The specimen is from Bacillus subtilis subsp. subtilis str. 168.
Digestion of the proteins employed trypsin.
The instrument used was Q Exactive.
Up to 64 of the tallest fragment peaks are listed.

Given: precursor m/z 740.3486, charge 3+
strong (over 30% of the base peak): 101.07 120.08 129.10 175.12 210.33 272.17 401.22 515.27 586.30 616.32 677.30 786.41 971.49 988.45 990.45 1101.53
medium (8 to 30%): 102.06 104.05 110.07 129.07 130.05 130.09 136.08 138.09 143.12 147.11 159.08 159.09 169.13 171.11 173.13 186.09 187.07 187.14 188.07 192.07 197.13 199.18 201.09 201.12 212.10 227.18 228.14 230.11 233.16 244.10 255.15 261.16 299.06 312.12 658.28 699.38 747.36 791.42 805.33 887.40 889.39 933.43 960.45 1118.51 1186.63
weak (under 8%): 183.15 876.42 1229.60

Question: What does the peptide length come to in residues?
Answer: Peptide length = 19 residues.

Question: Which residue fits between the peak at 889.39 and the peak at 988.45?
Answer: The gap equals 99.06 and corresponds to valine (V), which has a residue mass of 99.07.

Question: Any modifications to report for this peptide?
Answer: Yes. On the peptide: cyclisation to pyroglutamate on the N-terminus.

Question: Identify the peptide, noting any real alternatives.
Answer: (-17.03)-QWIEHPDVIQGGEMTGWPR
P(correct): 99%
Runners-up: none in contention

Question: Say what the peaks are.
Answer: imm Q at 101.07; imm E at 102.06; imm M at 104.05; imm H at 110.07; TG internal at 159.08; imm W at 159.09; y1 at 175.12; QG internal at 186.09; GE internal at 187.07; GGE internal at 244.10; y2-17 at 255.15; y2 at 272.17; y5 at 616.32; b5 at 677.30; y6 at 747.36; b7 at 889.39; y8 at 933.43; b8 at 988.45; y9 at 990.45; y10 at 1118.51; b10 at 1229.60

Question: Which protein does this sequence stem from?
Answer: Putative adenine deaminase YerA (yerA, O34909), residues 167 to 185.

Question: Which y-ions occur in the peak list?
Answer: y1, y2, y5, y6, y8, y9 and y10.